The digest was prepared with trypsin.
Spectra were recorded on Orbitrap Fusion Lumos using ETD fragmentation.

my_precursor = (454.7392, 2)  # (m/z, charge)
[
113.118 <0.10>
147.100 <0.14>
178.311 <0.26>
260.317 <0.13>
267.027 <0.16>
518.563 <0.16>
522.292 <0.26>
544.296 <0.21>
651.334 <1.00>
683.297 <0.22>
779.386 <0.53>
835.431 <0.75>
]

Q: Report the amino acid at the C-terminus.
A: Lysine, i.e. K.

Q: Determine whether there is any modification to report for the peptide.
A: Nope.

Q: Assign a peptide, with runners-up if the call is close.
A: GHPGREQK - 99%

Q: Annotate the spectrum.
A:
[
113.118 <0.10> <?>
147.100 <0.14> <?>
178.311 <0.26> <?>
260.317 <0.13> <?>
267.027 <0.16> <?>
518.563 <0.16> <?>
522.292 <0.26> <c5>
544.296 <0.21> <z4>
651.334 <1.00> <c6>
683.297 <0.22> <?>
779.386 <0.53> <c7>
835.431 <0.75> <z7>
]